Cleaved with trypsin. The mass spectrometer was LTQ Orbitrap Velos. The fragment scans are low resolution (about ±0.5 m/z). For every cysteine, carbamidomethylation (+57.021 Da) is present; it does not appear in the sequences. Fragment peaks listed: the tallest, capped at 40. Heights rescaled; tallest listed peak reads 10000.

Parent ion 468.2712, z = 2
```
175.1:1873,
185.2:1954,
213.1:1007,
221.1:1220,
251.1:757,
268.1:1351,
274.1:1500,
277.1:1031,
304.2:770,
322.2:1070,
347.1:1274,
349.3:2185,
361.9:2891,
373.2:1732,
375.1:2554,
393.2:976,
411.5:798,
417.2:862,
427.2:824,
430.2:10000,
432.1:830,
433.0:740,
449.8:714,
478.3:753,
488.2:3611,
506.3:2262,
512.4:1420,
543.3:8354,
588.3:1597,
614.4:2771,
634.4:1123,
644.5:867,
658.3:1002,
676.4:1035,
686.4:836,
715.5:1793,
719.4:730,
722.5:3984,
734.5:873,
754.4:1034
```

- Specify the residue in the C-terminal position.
  It is arginine (R).

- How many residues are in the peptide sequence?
  9 residues.

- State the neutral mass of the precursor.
  The expression (m/z − 1.00728) × 2 evaluates to 934.528 Da.

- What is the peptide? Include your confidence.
  YGTALGVVR (confidence 99%)

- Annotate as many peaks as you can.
  175.1 y1 | 221.1 b2 | 274.1 y2 | 304.2 b3-H2O | 322.2 b3 | 373.2 y3 | 375.1 b4-H2O | 393.2 b4 | 430.2 y4 | 478.3 a5 | 488.2 b5-H2O | 506.3 b5 | 543.3 y5 | 614.4 y6 | 715.5 y7 | 754.4 y8-H2O

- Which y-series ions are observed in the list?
  y1, y2, y3, y4, y5, y6 and y7.

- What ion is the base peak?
  That peak, m/z 430.2, is y4: the last 4 residues (GVVR), charge 1+.

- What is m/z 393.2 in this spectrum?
  m/z 393.2: b4, the first 4 residues (YGTA), charge 1+.